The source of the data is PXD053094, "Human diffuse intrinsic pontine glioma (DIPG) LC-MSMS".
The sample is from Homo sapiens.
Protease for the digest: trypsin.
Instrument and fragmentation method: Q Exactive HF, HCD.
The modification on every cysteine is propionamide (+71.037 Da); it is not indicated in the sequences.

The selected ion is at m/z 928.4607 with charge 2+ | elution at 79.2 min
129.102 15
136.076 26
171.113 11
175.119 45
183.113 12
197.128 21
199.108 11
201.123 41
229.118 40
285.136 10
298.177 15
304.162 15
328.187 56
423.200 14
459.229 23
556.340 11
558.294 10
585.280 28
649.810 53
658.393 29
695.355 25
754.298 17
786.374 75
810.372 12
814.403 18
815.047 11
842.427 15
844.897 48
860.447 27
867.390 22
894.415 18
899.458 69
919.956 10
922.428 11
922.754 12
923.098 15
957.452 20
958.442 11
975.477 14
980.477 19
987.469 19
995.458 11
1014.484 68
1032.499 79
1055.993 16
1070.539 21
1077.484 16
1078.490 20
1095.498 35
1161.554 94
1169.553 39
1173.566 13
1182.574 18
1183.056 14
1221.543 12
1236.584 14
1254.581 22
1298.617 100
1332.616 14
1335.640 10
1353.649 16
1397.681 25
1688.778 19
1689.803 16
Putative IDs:
1. IDVMVHFDLPQQEER [0.99]
Modified residues: none; Elemental formula: C81H126N22O26S; Calculated mass: 1854.8934 Da; Mass error: +7.2 ppm; Intensity explained: 50%; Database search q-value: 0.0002; Protein: ATPase family AAA domain-containing protein 3B (ATAD3B, Q5T9A4); Residues the ladder does not order: I1-D2, P10-E13
Explained peaks:
175.119: y1
304.162: y2
786.374: y6
899.458: y7
1014.484: y8
1161.554: y9
1298.617: y10
649.810: y10^2
1397.681: y11
814.403: y13^2
229.118: b2
328.187: b3
459.229: b4
558.294: b5
695.355: b6
842.427: b7
957.452: b8
1070.539: b9
201.123: a2
285.136: internal-HF